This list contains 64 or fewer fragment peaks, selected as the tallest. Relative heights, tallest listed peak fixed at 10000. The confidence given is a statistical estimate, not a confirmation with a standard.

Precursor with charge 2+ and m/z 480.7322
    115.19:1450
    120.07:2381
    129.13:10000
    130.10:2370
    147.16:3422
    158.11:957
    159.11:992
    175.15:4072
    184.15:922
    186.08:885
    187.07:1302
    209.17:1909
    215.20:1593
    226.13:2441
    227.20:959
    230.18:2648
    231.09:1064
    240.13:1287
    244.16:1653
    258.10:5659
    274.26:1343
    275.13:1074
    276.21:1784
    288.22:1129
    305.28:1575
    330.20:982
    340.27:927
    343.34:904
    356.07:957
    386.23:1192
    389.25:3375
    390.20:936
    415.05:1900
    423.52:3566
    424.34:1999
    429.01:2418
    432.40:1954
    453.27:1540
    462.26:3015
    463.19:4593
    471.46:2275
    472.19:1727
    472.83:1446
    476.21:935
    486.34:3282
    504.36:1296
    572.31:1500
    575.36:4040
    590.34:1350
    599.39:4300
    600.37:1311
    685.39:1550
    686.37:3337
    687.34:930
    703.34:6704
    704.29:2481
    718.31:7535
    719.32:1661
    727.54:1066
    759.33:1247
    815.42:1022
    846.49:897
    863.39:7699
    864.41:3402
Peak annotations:
ion	m/z
y1	175.15
y2	288.22
y3	389.25
y4	504.36
y5	575.36
y6	703.34
y7	863.39
y7^2	432.40
b2	258.10
b3	386.23
b5	572.31
y1-NH3	158.11
y6-H2O	685.39
b2-H2O	240.13
a2	230.18
y3 isotope	390.20
y6 isotope	704.29
y7 isotope	864.41
Possible peptides:
1) PC[Carbamidomethyl]QADTIR [high, 99%]
Monoisotopic mass: 959.4495 Da
Mass error: +0.4 ppm
Bond coverage: 7 of 7
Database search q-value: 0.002
From protein: Protein kinase C-binding protein NELL2 (NELL2, Q99435)
Protein positions: 759-766
Taxon: Homo sapiens
Specificity: one end was not made by the enzyme

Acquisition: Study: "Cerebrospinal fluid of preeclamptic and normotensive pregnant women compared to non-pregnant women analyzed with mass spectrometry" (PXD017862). Organism(s): Homo sapiens. CSF (1 mL) taken before anesthetic administration, centrifuged within one hour, stored at -80 °C; label-free LC-MS/MS on an Orbitrap Fusion Lumos. Sample conditions: material: cerebrospinal fluid. The proteins were cleaved with trypsin. The instrument in this experiment was Orbitrap Fusion Lumos; ions were fragmented by HCD. The fragment scans are low resolution (about ±0.5 m/z).